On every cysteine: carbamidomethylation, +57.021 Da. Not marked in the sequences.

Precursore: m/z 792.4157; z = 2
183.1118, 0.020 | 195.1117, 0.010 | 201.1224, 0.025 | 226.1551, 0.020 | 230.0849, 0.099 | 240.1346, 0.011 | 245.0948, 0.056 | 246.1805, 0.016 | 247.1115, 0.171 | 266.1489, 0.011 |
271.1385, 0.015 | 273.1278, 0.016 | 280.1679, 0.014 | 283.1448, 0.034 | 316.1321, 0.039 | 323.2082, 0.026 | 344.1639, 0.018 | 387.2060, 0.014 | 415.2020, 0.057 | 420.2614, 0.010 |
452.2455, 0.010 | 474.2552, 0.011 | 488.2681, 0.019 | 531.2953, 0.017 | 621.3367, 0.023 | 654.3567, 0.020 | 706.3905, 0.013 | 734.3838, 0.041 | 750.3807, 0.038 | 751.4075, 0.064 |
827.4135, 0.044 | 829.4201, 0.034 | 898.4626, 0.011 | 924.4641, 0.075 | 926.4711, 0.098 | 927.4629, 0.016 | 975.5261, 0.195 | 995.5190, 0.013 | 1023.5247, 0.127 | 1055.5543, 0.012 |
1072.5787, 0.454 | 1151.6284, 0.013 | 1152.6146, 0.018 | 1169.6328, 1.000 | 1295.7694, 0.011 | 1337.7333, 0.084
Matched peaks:
* 246.1805 = y2
* 621.3367 = y5
* 750.3807 = y6
* 975.5261 = y8
* 488.2681 = y8(2+)
* 1072.5787 = y9
* 1169.6328 = y10
* 1337.7333 = y12
* 247.1115 = b2
* 344.1639 = b3
* 415.2020 = b4
* 1055.5543 = y9-NH3
* 1151.6284 = y10-H2O
* 1152.6146 = y10-NH3
* 183.1118 = b2-CH4SO
* 280.1679 = b3-CH4SO
* 387.2060 = a4
* 195.1117 = int(PP)
* 226.1551 = int(PK)
* 245.0948 = int(M[Oxidation]P)
* 266.1489 = int(PAP)
* 316.1321 = int(M[Oxidation]PA)
* 323.2082 = int(PPK)
* 420.2614 = int(PPPK)
Assignment: VM[Oxidation]PAPPPKENAW[Trp->Kynurenin]VK
Probability correct: 85%
Also possible: other, probability 15%
Chemical formula: C72H114N18O20S
Calculated monoisotopic mass: 1582.8177 Da
Cleavages seen: 8 of 13
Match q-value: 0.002
Observed mass: 1582.817 Da

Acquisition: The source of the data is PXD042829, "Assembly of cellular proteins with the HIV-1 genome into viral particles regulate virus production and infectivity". The biological material was derived from Homo sapiens. Sample details: strain: SupT1; material: Flag immunoprecipitate from cell lysate. The proteins were cleaved with trypsin. The mass spectrometer was Q Exactive. Where isotope peaks gave a fragment's charge, it was converted to its singly charged m/z.